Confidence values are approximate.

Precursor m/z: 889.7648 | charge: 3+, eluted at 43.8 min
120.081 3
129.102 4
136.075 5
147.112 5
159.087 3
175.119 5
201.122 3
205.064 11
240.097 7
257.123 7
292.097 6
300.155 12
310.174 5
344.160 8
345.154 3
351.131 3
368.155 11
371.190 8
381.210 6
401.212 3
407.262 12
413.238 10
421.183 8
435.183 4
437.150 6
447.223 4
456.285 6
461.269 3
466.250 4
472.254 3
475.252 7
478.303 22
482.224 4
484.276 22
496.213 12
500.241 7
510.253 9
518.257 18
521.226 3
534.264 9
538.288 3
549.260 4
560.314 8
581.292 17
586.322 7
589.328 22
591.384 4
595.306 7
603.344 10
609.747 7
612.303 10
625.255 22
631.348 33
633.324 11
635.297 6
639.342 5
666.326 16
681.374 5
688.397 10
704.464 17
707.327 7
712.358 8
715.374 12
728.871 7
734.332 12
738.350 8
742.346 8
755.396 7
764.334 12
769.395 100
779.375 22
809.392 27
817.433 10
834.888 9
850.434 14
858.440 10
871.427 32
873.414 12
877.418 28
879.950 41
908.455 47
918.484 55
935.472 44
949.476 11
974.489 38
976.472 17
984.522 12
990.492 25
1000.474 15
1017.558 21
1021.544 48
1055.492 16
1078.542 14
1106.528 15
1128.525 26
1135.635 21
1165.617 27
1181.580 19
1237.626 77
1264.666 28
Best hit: M(ox)GSYPM(ox)VPGHEIVGYVTEVGANVTK - secure
Formula: C117H183N29O38S2; Calculated mass: 2666.2720 Da; Precursor mass error: +0.2 ppm; Matched intensity: 20%; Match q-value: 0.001; Protein match: Enoyl reductase (ER) domain-containing protein (PPAR00522_LOCUS9525, A0A7S0UZI6); Protein positions: 132-156; Measured neutral mass: 2666.273 Da
Peaks accounted for:
147.112	y1
461.269	y4
589.328	y6
688.397	y7
817.433	y8
918.484	y9
1017.558	y10
1237.626	y12
858.440	y16++
935.472	y18++
205.064	b2
292.097	b3
609.747	b11++
129.102	y1-H2O
437.150	b4-H2O
136.075	imm(Y)

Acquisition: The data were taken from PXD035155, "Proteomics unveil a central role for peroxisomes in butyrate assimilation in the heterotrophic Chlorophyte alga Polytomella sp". The sample was obtained from Polytomella sp. SAG 198.80. The peptides result from digestion with trypsin. Tandem mass spectra were obtained on Q Exactive HF.